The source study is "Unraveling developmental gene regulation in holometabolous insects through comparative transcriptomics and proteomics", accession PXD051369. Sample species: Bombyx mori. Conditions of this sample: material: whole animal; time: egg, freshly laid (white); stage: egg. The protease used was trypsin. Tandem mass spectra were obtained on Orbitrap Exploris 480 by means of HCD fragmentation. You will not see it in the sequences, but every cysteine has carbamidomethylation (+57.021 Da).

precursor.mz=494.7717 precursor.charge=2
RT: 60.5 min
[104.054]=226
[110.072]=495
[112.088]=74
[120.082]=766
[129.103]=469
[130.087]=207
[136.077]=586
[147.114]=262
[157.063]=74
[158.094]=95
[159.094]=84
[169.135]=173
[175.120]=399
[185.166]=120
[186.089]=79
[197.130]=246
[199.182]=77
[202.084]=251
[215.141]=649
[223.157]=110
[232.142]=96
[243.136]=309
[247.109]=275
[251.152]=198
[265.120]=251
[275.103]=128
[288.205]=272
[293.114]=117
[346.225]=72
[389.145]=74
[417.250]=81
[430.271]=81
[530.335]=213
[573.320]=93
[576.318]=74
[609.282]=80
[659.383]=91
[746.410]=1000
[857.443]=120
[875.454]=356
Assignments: 175.120 [y1 +R]; 288.205 [y2 +I]; 417.250 [y3 +E]; 530.335 [y4 +L]; 659.383 [y5 +E]; 746.410 [y6 +S]; 875.454 [y7 +E]; 243.136 [b2 +LE]; 158.094 [y1-17]; 857.443 [y7-18]; 215.141 [a2]; 112.088 [immonium R-17]
Peptide call: LESELEIR
Confidence: 0.99
Modifications: none; Chemical formula: C42H73N11O16; Share of listed intensity explained: 39%; Backbone bonds with an ion: 7 of 7; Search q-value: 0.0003; From protein: ubiquitinyl hydrolase 1 (101740742, A0A8R2AWA1); Protein positions: 52-59; Taxon: Bombyx mori; Residues whose order the peaks leave open: none